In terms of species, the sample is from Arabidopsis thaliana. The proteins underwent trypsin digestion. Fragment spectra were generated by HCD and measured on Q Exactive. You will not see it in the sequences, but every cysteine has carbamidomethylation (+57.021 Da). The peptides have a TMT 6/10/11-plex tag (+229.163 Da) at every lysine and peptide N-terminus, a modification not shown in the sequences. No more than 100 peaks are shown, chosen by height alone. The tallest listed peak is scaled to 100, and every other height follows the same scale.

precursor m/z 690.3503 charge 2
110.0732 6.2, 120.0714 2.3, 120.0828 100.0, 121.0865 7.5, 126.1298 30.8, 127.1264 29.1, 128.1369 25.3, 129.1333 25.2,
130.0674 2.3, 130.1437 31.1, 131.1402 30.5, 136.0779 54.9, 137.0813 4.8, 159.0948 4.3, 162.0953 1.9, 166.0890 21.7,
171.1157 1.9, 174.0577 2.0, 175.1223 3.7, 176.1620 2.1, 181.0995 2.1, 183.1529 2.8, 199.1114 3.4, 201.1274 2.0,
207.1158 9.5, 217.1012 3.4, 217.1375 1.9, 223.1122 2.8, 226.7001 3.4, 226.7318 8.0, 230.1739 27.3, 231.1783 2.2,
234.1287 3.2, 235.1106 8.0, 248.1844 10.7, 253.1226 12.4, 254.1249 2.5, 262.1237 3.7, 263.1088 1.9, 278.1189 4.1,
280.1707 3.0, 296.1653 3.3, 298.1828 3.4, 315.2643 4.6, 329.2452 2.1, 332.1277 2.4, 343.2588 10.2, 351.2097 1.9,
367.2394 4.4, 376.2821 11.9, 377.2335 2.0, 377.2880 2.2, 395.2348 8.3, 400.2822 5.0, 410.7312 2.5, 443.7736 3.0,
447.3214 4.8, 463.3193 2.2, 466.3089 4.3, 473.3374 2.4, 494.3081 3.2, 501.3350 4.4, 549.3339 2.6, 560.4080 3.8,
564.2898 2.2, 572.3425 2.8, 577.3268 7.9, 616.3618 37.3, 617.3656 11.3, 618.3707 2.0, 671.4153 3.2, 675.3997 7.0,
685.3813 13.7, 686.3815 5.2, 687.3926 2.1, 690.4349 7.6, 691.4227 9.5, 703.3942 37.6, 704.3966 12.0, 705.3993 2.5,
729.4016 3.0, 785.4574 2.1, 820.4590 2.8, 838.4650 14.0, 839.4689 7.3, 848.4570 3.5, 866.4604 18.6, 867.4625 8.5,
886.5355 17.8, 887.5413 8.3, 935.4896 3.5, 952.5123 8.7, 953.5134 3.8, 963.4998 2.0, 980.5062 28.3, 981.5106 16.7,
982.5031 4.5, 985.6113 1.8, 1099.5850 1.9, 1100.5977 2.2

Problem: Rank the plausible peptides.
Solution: LGTDSYNFSF - 99%

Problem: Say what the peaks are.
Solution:
m/z 166.0890: y1
m/z 253.1226: y2
m/z 343.2588: b1
m/z 400.2822: b2
m/z 501.3350: b3
m/z 616.3618: b4
m/z 703.3942: b5
m/z 866.4604: b6
m/z 980.5062: b7
m/z 235.1106: y2-H2O
m/z 685.3813: b5-H2O
m/z 848.4570: b6-H2O
m/z 315.2643: a1
m/z 473.3374: a3
m/z 675.3997: a5
m/z 838.4650: a6
m/z 952.5123: a7
m/z 234.1287: internal-NF-CO
m/z 262.1237: internal-NF
m/z 278.1189: internal-YN
m/z 120.0828: F immonium
m/z 136.0779: Y immonium
m/z 230.1739: intact tag
m/z 126.1298: reporter
m/z 127.1264: reporter
m/z 128.1369: reporter
m/z 129.1333: reporter
m/z 130.1437: reporter
m/z 131.1402: reporter
m/z 121.0865: F immonium isotope
m/z 137.0813: Y immonium isotope
m/z 231.1783: intact tag isotope
m/z 254.1249: y2 isotope
m/z 617.3656: b4 isotope
m/z 618.3707: b4 2nd isotope
m/z 686.3815: b5-H2O isotope
m/z 687.3926: b5-H2O 2nd isotope
m/z 704.3966: b5 isotope
m/z 705.3993: b5 2nd isotope
m/z 839.4689: a6 isotope
m/z 867.4625: b6 isotope
m/z 953.5134: a7 isotope
m/z 981.5106: b7 isotope
m/z 982.5031: b7 2nd isotope

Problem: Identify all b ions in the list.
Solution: b1, b2, b3, b4, b5, b6 and b7.

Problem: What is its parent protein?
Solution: Calcium sensing receptor, chloroplastic (CAS, Q9FN48), residues 348 to 357; it is shared, with other genes numbering 2.